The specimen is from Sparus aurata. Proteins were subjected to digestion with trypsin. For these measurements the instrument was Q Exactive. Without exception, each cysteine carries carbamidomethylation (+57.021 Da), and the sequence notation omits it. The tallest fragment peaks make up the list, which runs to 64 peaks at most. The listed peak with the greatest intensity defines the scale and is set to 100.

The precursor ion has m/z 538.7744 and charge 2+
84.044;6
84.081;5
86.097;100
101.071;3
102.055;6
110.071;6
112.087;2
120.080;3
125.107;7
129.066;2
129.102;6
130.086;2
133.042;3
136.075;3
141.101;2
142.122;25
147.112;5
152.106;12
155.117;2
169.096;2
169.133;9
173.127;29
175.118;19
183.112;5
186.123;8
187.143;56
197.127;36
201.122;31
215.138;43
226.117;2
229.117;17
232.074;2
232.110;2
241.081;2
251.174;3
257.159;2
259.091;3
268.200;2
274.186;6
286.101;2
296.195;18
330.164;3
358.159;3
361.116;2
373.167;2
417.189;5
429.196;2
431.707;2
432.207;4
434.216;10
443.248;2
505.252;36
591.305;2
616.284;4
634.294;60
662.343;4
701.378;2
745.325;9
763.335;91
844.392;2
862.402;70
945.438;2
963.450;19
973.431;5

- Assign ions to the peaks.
  immonium E-H2O (84.044) | immonium L/I (86.097) | immonium E (102.055) | immonium R-NH3 (112.087) | immonium C(cam) (133.042) | int. TV-CO (173.127) | y1 (175.118) | int. TV-H2O (183.112) | a2 (187.143) | b2-H2O (197.127) | int. TV (201.122) | b2 (215.138) | int. VE (229.117) | int. AC (232.074) | int. EE-H2O (241.081) | y2-NH3 (257.159) | int. EE (259.091) | y2 (274.186) | b3-H2O (296.195) | int. TVE (330.164) | int. VEE (358.159) | int. EAC (361.116) | y6-H2O(2+) (373.167) | y3-NH3 (417.189) | int. VEEA (429.196) | y7(2+) (431.707) | y3 (434.216) | b4 (443.248) | y4 (505.252) | y5-H2O (616.284) | y5 (634.294) | y6-H2O (745.325) | y6 (763.335) | y7-H2O (844.392) | y7 (862.402) | y8-H2O (945.438) | y8 (963.450)

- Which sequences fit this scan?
  LTVEEACVR
P(correct): 0.99
Alternatives: none

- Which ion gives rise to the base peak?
  At m/z 86.097 the ion is immonium L/I, which denotes the immonium ion of leucine or isoleucine.

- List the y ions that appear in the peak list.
  y1, y2, y3, y4, y5, y6, y7 and y8.

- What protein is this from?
  Desmoplakin b (LOC115591463, A0A671W225), residues 1800 to 1808.

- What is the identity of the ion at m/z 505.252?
  The peak at m/z 505.252 is y4: the last 4 residues (ACVR), charge 1+.